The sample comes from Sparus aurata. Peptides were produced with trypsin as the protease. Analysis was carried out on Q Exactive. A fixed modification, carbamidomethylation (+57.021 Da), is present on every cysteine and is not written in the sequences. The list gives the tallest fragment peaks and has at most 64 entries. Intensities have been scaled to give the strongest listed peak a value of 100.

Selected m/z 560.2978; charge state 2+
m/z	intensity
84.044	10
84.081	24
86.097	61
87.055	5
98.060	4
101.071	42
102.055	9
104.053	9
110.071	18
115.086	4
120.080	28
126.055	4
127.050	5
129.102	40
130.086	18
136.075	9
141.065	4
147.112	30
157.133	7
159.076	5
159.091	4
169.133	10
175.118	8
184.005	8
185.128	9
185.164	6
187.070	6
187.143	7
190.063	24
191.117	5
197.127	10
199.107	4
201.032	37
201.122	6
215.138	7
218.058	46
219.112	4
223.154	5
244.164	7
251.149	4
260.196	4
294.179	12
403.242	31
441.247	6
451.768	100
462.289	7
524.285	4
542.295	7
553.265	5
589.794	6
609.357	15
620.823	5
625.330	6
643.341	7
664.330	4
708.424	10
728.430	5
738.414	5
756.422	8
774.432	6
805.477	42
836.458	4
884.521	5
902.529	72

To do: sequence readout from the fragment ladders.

Given a precursor m/z of 560.2978 and a charge of 2+, the neutral mass equals 1118.581 Da.

y ladder as read from the C-terminus, with water plus a proton (19.018) as the base:
y1 147.112: +128.094 = K
y2 260.196: +113.084 = L/I
y4 462.289: +202.093 = a gap consistent with A + M, or T + T
y5 609.357: +147.068 = F
y6 708.424: +99.067 = V
y7 805.477: +97.053 = P
y8 902.529: +97.052 = P
Gap between the last y ion and the whole peptide (MH+): 217.06 = a gap consistent with C(+57.02) + G

Combined: [217.06 Da]PPVF[202.093 Da]LK. These steps give only the mass of each gap. L is written for L/I.

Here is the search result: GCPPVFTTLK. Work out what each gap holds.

217.06: GC[Carbamidomethyl], 217.052 by calculation
202.093: TT, 202.095 by calculation
Whole peptide: calculated 1118.579 Da, measured 1118.581.

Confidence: 0.99
Matched peaks: K-17 immonium at 84.081, L/I immonium at 86.097, F immonium at 120.080, y(1)-18 at 129.102, y(1)-17 at 130.086, y(1) at 147.112, int(PV-28) at 169.133, int(TL-28) at 187.143, a(2) at 190.063, int(PV) at 197.127, int(TL) at 215.138, b(2) at 218.058, y(2) at 260.196, int(PPV) at 294.179, y(7)^2 at 403.242, int(PPVF) at 441.247, y(8)^2 at 451.768, y(4) at 462.289, int(PPVFT) at 542.295, y(5) at 609.357, int(PPVFTT) at 643.341, y(6) at 708.424, y(7) at 805.477, y(8)-18 at 884.521, y(8) at 902.529